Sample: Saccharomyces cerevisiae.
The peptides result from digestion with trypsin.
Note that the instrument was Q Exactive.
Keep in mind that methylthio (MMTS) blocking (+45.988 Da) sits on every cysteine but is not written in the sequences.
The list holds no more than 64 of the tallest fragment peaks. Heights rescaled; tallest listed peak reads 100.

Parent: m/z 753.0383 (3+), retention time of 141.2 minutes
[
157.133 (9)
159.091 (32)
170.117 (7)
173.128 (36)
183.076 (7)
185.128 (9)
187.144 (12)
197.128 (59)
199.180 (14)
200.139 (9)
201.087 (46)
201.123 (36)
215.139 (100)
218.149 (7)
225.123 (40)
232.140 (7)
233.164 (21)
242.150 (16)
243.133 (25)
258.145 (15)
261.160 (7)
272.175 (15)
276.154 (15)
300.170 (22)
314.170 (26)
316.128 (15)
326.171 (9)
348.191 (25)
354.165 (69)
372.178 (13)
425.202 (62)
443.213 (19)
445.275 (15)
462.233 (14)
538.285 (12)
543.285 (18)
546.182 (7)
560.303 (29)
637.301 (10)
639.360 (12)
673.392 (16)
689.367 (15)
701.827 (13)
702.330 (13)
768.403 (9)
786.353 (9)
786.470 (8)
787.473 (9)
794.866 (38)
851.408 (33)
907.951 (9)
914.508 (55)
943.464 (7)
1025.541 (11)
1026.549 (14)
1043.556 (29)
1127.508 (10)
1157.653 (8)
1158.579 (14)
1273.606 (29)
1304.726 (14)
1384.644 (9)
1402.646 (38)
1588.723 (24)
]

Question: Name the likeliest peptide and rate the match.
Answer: EIEAIIWEDDEPKNLWEK
Match confidence: firm

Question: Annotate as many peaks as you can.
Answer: internal AI-CO (157.133) | immonium W (159.091) | internal EA-H2O (183.076) | internal AI (185.128) | internal EA (201.087) | a2 (215.139) | b2-H2O (225.123) | b2 (243.133) | y2-H2O (258.145) | internal IW-CO (272.175) | y2 (276.154) | internal IW (300.170) | internal IEA (314.170) | internal WE (316.128) | b3-H2O (354.165) | b3 (372.178) | b4-H2O (425.202) | b4 (443.213) | y3 (462.233) | b5-H2O (538.285) | internal WEDD (546.182) | y10^2 (637.301) | internal PKNLW (639.360) | y5 (689.367) | y11^2 (701.827) | y11^2 iso1 (702.330) | internal PKNLWE (768.403) | y12-NH3^2 (786.353) | y12^2 (794.866) | y13^2 (851.408) | y14^2 (907.951) | y7 (914.508) | y15^2 (943.464) | y8-H2O (1025.541) | y8-H2O iso1 (1026.549) | y8 (1043.556) | y9 (1158.579) | y10 (1273.606) | y11-H2O (1384.644) | y11 (1402.646) | y12 (1588.723)